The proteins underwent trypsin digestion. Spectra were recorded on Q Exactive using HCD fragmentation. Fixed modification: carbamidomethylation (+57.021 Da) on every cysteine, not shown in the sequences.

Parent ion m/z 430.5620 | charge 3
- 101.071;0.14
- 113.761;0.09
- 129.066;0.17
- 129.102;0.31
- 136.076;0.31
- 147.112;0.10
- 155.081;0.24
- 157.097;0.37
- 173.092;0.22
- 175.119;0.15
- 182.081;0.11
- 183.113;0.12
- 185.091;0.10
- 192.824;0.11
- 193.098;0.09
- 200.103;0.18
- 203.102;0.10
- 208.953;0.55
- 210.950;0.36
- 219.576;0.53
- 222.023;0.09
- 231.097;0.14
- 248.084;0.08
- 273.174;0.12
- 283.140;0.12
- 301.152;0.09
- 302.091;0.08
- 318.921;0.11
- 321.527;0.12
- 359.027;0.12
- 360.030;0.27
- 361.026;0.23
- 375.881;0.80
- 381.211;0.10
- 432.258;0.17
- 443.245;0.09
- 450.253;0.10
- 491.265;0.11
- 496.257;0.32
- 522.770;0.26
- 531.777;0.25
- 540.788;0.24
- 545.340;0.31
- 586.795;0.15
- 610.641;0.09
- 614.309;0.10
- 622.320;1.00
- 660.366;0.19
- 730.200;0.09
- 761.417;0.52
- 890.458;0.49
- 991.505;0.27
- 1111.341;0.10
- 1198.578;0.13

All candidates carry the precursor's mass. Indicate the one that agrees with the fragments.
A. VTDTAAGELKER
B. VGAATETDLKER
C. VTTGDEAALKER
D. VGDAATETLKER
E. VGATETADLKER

VGAATETDLKER, choice B. How many b and y ions does each candidate match? 4 for A, 12 for B, 4 for C, 5 for D and 7 for E.

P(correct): 99%
Matched peaks:
a2 129.10
b2 157.10
y1 175.12
int(GAA) 200.10
y4^2+ 273.17
int(GAAT) 301.15
y6^2+ 381.21
y3 432.26
y8^2+ 496.26
y9-H2O^2+ 522.77
y9^2+ 531.78
y4 545.34
y11-H2O^2+ 586.80
y5 660.37
y6 761.42
y7 890.46
y8 991.51